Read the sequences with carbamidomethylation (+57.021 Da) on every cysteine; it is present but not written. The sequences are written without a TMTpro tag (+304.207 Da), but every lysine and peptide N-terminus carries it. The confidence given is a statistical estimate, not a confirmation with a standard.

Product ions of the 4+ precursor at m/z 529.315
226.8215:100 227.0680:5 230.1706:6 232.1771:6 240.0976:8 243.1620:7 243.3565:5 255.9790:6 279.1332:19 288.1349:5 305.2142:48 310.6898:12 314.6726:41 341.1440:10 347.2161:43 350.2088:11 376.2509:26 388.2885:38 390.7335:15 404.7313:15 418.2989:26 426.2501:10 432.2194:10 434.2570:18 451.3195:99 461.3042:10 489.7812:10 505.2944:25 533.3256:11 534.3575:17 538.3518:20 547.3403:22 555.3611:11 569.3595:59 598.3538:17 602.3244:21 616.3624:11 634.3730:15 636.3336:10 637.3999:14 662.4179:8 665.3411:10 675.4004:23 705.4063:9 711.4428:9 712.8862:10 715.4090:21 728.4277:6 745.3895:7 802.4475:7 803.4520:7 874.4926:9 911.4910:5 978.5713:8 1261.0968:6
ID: EVTAKPAGDWK [very strong]
Modified residues: only the fixed ones | Formula: C78[13C]21H159N17[15N]6O26 | Cleavages seen: 7 of 10 | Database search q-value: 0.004 | Observed mass: 2113.231 Da | Residues whose order the peaks leave open: P6-D9
Matched peaks: cleaved tag (305.2142), y(2)-17^2 (310.6898), int PAGD (341.1440), b(1) (434.2570), y(1) (451.3195), b(2) (533.3256), b(5)^2 (569.3595), b(3)-18 (616.3624), b(3) (634.3730), y(2) (637.3999), b(4) (705.4063)

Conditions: Digestion enzyme: trypsin. The mass spectrometer was Orbitrap Fusion Lumos.